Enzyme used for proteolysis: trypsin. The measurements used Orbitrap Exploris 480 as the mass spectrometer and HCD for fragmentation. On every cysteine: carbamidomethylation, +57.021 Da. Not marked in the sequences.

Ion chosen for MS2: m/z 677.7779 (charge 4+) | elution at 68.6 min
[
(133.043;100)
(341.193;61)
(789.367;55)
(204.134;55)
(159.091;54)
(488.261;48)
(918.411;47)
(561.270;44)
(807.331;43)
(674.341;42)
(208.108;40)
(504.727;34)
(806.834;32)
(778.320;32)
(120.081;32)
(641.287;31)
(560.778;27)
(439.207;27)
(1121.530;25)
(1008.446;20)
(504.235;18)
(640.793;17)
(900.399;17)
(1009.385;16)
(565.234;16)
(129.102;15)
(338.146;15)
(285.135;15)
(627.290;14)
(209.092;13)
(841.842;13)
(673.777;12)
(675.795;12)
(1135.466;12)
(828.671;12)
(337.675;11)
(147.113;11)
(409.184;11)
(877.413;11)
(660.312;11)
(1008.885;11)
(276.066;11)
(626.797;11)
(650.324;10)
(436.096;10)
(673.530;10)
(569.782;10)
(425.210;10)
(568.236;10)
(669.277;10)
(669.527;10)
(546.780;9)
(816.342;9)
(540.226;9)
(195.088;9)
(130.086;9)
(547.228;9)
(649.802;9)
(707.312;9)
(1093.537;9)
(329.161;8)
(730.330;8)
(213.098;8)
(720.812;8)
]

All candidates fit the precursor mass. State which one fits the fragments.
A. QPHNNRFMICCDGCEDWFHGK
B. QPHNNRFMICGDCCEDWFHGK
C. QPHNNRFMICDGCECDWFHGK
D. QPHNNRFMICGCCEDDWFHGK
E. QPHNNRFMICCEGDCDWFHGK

A, that is, QPHNNRFMICCDGCEDWFHGK. Match counts for b and y ions: 12 for A, 10 for B, 10 for C, 9 for D and 9 for E.

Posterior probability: 0.99
Peak identities: 133.043 = imm(C(cam)), 341.193 = y3, 789.367 = y6, 204.134 = y2, 159.091 = imm(W), 488.261 = y4, 918.411 = y7, 561.270 = b9-17^2+, 807.331 = b13-17^2+, 674.341 = y5, 208.108 = b2-18, 504.727 = b8-17^2+, 806.834 = b13-18^2+, 778.320 = b12-18^2+, 120.081 = imm(F), 641.287 = b10-17^2+, 560.778 = b9-18^2+, 439.207 = b7-17^2+, 1121.530 = b9-17, 1008.446 = b8-17, 504.235 = b8-18^2+, 640.793 = b10-18^2+, 900.399 = y7-18, 1009.385 = b16-18^2+ isotope, 129.102 = y1-18, 285.135 = internal-FH, 209.092 = b2-17, 673.777 = precursor-17^4+ isotope, 1135.466 = y9, 337.675 = y5^2+, 147.113 = y1, 877.413 = b7-17, 1008.885 = b16-18^2+, 276.066 = internal-CD, 436.096 = internal-CCD, 673.530 = precursor-17^4+, 569.782 = b9^2+, 568.236 = y9^2+, 195.088 = internal-HG, 130.086 = y1-17, 649.802 = b10^2+, 329.161 = y5-17^2+, 720.812 = b11-18^2+